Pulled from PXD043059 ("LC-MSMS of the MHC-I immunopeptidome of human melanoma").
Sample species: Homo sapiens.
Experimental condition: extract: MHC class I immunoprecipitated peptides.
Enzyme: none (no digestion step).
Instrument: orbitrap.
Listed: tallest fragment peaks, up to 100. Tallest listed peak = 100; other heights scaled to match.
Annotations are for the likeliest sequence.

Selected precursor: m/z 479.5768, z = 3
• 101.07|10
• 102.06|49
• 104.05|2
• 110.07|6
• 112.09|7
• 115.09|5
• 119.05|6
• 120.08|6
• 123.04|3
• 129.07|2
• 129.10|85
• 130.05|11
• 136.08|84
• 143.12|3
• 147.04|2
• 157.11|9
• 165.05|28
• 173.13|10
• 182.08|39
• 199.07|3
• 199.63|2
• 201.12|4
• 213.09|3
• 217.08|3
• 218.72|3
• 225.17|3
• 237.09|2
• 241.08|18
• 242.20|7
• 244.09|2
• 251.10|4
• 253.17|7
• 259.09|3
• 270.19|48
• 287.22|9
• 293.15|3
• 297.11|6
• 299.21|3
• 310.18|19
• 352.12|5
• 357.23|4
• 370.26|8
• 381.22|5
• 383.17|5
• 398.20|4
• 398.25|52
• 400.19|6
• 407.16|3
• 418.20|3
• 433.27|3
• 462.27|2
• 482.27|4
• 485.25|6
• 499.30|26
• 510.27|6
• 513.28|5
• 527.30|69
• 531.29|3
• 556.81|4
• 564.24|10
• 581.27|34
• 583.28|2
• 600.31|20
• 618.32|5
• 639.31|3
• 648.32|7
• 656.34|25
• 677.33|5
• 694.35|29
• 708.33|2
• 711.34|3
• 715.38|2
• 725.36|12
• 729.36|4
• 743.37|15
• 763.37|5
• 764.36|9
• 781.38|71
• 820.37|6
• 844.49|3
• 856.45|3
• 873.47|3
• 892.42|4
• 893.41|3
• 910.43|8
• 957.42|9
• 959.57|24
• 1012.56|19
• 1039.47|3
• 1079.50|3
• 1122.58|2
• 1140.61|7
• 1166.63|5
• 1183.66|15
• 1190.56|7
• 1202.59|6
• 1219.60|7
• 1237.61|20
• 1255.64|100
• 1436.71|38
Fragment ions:
182.08  y1 +Y
297.11  y2 +D
581.27  y4 +RQ
694.35  y5 +L
781.38  y6 +S
910.43  y7 +E
1039.47  y8 +E
270.19  b2 +RL
398.25  b3 +Q
199.63  b3^2
527.30  b4 +E
656.34  b5 +E
743.37  b6 +S
856.45  b7 +L
1012.56  b8 +R
1140.61  b9 +Q
1255.64  b10 +D
407.16  y3-18
564.24  y4-17
677.33  y5-17
763.37  y6-18
764.36  y6-17
892.42  y7-18
893.41  y7-17
253.17  b2-17
381.22  b3-17
510.27  b4-17
639.31  b5-17
725.36  b6-18
242.20  a2
370.26  a3
499.30  a4
1436.71  precursor
173.13  int SL-28
199.07  int ES-18
201.12  int SL
217.08  int ES
241.08  int EE-18
244.09  int QD
259.09  int EE
357.23  int SLR
400.19  int RQD
513.28  int LRQD
101.07  Imm-Q
102.06  Imm-E
112.09  Imm-R-17
136.08  Imm-Y
Sequence: RLQEESLRQDY
Posterior probability: 99%
Mods: none | Bonds covered: 9 of 10 | Protein match: SLAIN motif-containing protein 1 (SLAIN1, Q8ND83) | Residues: 279-289 | Taxon: Homo sapiens